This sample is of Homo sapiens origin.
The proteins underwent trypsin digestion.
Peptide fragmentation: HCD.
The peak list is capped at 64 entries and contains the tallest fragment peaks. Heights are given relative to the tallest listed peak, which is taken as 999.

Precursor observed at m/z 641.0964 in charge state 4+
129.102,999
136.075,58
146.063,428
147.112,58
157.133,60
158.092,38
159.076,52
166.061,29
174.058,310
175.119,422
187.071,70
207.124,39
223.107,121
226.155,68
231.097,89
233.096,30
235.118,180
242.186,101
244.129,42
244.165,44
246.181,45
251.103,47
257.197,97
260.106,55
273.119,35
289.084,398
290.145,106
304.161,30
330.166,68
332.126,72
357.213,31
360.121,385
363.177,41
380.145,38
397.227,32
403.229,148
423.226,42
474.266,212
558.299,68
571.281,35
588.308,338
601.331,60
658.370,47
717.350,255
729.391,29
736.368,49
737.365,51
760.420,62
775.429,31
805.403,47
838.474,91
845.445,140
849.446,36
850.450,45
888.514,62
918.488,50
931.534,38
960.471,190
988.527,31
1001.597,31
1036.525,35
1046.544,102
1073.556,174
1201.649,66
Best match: [Acetyl]-MDAIKKKMQMLKLDKENAIDR (50%); else [Acetyl]-MDAIKKKMQMLKLDKENALDR (50%)
The I/L forms fit the peaks equally well.
Neutral mass: 2560.356 Da
Matched peaks (top candidate): a1 146.063; y1-NH3 158.092; internal-DA-CO 159.076; b1 174.058; y1 175.119; internal-DA 187.071; internal-IK 242.186; internal-DK 244.129; internal-KK 257.197; internal-MQ 260.106; y2-NH3 273.119; b2 289.084; y2 290.145; a3 332.126; internal-KLD 357.213; b3 360.121; y3 403.229; y7++ 423.226; y4 474.266; y5-NH3 571.281; y5 588.308; y10++ 601.331; y6 717.350; b6 729.391; y7 845.445; b14-NH3++ 850.450; y8 960.471; b8 988.527; y9 1073.556; y10 1201.649